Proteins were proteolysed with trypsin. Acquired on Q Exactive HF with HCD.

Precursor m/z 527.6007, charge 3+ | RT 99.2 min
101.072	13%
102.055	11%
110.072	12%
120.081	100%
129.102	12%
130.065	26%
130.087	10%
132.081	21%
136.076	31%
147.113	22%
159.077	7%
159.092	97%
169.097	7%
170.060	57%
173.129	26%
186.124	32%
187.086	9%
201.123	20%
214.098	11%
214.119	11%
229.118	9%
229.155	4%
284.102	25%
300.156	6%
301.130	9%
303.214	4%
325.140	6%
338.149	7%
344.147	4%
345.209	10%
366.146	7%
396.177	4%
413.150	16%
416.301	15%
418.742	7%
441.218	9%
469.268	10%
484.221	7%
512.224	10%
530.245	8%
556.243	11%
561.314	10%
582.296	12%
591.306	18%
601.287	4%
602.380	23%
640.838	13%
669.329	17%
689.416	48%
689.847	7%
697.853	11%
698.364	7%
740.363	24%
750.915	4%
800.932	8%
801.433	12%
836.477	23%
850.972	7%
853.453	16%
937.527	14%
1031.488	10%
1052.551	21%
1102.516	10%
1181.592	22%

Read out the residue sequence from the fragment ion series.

Taking the precursor at m/z 527.6007 with its charge of 3+, we get a neutral mass of 1579.780 Da.

y series, read from the C-terminus, starting from water plus a proton (19.018):
y1 147.113: +128.095 = K
y2 303.214: +156.101 = R
y3 416.301: +113.087 = L/I
y4 602.380: +186.079 = W
y5 689.416: +87.036 = S
y6 836.477: +147.061 = F
y7 937.527: +101.050 = T
y8 1052.551: +115.024 = D
y9 1181.592: +129.041 = E
How far from the last y ion to MH+? 399.20 = a gap, not read here

Reading, N- to C-terminus: [399.20]EDTFSWLRK (unresolved stretches are given as masses). Each L may be isoleucine.

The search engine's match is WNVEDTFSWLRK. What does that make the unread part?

WNV weighs 399.191, for the gap of 399.20.
The peptide's calculated mass is 1579.778 Da.

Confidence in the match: confident, 99%
Annotation:
* 120.08 = Imm-F
* 159.09 = Imm-W
* 689.42 = y(5)
* 186.12 = internal-NV-CO
* 284.10 = b(2)-NH3
* 836.48 = y(6)
* 602.38 = y(4)
* 147.11 = y(1)
* 1181.59 = y(9)
* 1052.55 = y(8)
* 591.31 = y(9)²⁺
* 416.30 = y(3)
* 937.53 = y(7)
* 640.84 = y(10)²⁺
* 582.30 = y(9)-H2O²⁺
* 129.10 = y(1)-H2O
* 697.85 = y(11)²⁺
* 102.06 = Imm-E
* 214.12 = internal-NV
* 345.21 = y(5)²⁺
* 512.22 = b(4)-NH3
* 469.27 = y(7)²⁺
* 130.09 = y(1)-NH3
* 229.12 = internal-VE
* 301.13 = b(2)
* 418.74 = y(6)²⁺
* 344.15 = internal-VED
* 303.21 = y(2)
Further peaks fit a co-eluting peptide: TVEEAAQLALDYMK/3 at m/z 527.93, with b(2) 201.12, y(3) 441.22, b(5) 530.25, y(4) 556.24, b(6) 601.29, y(5) 669.33, y(6) 740.36, y(7) 853.45